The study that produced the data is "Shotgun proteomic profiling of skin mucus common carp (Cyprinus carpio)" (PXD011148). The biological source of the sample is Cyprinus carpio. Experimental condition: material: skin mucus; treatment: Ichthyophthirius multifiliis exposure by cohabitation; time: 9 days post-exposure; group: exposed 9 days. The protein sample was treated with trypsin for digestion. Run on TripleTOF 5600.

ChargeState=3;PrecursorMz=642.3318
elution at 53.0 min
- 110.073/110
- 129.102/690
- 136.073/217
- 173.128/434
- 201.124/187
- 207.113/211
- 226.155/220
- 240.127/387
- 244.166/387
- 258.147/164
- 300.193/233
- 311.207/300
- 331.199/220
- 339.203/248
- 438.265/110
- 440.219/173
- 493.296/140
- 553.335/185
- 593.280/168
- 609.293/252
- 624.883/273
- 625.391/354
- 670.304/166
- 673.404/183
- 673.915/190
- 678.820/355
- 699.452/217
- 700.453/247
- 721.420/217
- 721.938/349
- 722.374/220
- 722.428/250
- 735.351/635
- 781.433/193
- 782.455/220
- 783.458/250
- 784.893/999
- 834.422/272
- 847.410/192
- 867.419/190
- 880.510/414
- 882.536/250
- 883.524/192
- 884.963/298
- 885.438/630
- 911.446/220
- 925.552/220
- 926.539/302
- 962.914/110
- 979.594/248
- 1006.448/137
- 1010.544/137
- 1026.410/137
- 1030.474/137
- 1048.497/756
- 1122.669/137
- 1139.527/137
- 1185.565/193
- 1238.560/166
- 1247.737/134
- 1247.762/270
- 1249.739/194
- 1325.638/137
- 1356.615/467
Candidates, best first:
- GVTVVIGNHYYLYDSPK: secure, 99%
Molecular formula: C90H133N21O26
Mass error: +0.3 ppm
Intensity explained: 55%
Bond coverage: 12 of 16
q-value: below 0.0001
Precursor neutral mass: 1923.974 Da
Order not fixed by the main ion series: G1-V2, G7-N8, Y13-D14, P16-K17
What each peak is:
m/z 784.893: y13^2
m/z 1048.497: y8
m/z 129.102: a2
m/z 735.351: y12^2
m/z 885.438: y7
m/z 1356.615: y11
m/z 173.128: int VT-CO
m/z 244.166: y2
m/z 678.820: y11^2
m/z 884.963: y15^2
m/z 834.422: y14^2
m/z 609.293: y5
m/z 722.428: b8-H2O
m/z 339.203: b4-H2O
m/z 300.193: int VTV
m/z 226.155: y2-H2O
m/z 331.199: y3
m/z 722.374: y6
m/z 136.073: imm. Y
m/z 1185.565: y9
m/z 867.419: y7-H2O
m/z 201.124: int VT
m/z 440.219: int YYL
m/z 593.280: y9^2
m/z 670.304: y11-NH3^2
m/z 258.147: b3
m/z 1030.474: y8-H2O
m/z 110.073: imm. H
m/z 438.265: b5-H2O